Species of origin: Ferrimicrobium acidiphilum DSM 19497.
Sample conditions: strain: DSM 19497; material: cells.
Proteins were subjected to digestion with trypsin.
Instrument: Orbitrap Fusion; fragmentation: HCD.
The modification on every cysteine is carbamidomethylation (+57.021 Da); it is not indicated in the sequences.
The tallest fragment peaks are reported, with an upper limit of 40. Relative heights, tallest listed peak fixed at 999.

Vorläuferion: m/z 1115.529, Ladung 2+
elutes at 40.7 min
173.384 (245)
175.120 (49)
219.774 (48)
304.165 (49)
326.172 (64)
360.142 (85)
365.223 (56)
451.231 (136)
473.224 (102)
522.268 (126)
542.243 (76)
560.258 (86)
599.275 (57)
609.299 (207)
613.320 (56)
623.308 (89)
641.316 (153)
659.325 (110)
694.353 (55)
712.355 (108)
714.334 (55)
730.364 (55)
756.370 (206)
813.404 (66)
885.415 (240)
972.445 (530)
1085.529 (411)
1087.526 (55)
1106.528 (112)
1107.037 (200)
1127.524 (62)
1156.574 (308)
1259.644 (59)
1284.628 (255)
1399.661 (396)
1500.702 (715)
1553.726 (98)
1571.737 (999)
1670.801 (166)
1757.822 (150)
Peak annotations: {"y1": 175.120, "y2": 304.165, "y3": 451.231, "y4": 522.268, "y5": 609.299, "y6": 756.370, "y7": 885.415, "y8": 972.445, "y9": 1085.529, "y10": 1156.574, "y11": 1284.628, "y12": 1399.661, "y13": 1500.702, "y14": 1571.737, "y15": 1670.801, "y16": 1757.822, "b4": 473.224, "b5": 560.258, "b6": 659.325, "b7": 730.364, "y14-H2O": 1553.726, "b3-H2O": 326.172, "b5-H2O": 542.243, "b6-H2O": 641.316, "b7-H2O": 712.355, "b8-H2O": 813.404, "b11-H2O": 1127.524, "prec-H2O^2+": 1106.528, "internal TEE": 360.142, "prec-H2O^2+ M+1": 1107.037}
Best match: LTEESVATDQALSEFSAFER (confidence 99%)
Modified residues: none | Formula: C96H148N24O37 | Matched intensity: 89% | Order taken from the database: L1-E4